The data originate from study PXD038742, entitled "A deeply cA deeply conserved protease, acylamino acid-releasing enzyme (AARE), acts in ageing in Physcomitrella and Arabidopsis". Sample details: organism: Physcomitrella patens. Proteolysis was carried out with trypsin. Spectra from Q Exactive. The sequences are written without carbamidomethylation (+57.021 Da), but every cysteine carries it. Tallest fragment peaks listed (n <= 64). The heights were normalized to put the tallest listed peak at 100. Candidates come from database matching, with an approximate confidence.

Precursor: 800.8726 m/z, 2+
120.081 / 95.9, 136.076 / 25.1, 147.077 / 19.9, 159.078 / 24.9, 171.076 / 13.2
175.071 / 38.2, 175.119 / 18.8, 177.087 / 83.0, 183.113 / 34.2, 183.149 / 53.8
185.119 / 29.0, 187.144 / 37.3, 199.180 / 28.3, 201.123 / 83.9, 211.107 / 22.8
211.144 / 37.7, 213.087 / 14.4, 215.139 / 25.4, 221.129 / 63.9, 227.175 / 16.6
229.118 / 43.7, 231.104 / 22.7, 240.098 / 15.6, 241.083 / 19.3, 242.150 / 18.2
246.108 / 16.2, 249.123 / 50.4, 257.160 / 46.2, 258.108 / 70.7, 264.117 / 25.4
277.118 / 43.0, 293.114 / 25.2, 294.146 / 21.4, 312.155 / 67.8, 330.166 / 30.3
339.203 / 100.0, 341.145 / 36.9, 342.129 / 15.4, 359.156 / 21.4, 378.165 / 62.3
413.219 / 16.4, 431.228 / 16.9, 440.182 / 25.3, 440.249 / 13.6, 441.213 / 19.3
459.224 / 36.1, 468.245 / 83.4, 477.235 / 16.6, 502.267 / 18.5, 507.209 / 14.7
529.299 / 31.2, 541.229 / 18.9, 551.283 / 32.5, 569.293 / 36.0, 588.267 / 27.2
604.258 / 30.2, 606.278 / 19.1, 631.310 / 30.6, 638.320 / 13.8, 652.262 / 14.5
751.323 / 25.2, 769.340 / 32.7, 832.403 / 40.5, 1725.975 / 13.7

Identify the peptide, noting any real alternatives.
#1 EVTFEYPIQETSSA 99%

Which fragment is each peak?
[(177.09, "y_2"), (264.12, "y_3"), (832.40, "y_8"), (229.12, "b_2"), (330.17, "b_3"), (477.24, "b_4"), (606.28, "b_5"), (769.34, "b_6"), (159.08, "y_2-H2O"), (246.11, "y_3-H2O"), (604.26, "y_6-H2O"), (211.11, "b_2-H2O"), (312.16, "b_3-H2O"), (459.22, "b_4-H2O"), (588.27, "b_5-H2O"), (751.32, "b_6-H2O"), (201.12, "a_2"), (339.20, "int. PIQ"), (341.15, "int. QET-H2O"), (359.16, "int. QET"), (378.17, "int. TFE"), (440.18, "int. FEY"), (468.25, "int. PIQE"), (502.27, "int. YPIQ"), (541.23, "int. TFEY"), (569.29, "int. PIQET"), (120.08, "immonium F"), (136.08, "immonium Y")]

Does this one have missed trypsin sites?
No, none.

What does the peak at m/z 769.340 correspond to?
Ion b_6 is the peak at m/z 769.340: the first 6 residues (EVTFEY), charge 1+.

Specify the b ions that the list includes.
b2, b3, b4, b5 and b6.